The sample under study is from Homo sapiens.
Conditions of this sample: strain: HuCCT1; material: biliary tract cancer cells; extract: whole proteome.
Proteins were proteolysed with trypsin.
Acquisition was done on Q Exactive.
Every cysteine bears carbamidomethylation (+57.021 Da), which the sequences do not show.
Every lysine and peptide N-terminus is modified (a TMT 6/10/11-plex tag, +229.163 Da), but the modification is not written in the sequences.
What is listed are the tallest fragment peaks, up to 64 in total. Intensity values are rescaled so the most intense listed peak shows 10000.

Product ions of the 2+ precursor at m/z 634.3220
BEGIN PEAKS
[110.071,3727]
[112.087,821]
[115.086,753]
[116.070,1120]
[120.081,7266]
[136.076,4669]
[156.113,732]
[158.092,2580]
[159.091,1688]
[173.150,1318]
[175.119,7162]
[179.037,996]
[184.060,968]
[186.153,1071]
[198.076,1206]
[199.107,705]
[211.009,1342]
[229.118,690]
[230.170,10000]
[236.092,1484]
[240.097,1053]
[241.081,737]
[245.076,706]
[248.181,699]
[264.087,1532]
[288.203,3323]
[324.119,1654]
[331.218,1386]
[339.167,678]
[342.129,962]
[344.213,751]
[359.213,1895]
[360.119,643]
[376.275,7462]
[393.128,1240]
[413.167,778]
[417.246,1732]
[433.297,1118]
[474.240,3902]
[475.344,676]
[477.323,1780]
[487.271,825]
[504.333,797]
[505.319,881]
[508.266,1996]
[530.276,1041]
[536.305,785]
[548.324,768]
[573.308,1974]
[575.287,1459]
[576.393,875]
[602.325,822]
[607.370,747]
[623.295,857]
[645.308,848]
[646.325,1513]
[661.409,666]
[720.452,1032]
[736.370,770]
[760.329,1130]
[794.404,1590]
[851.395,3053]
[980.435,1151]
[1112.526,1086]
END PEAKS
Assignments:
y1	175.119
y2	288.203
y3	417.246
y6	794.404
b1	359.213
b2	474.240
b3	573.308
b4	736.370
b5	851.395
b6	980.435
y1-NH3	158.092
y5-H2O++	339.167
a1	331.218
immonium R-NH3	112.087
immonium Y	136.076
intact tag	230.170
Peptide call: EN[+0.9840]VYDELR
Est. probability: 99%
Modifications: deamidation on N2
Chemical formula: C52[13C]4H87N12[15N]O20
Precursor error: -0.0 ppm
Intensity explained: 42%
Stretches of unproven order: none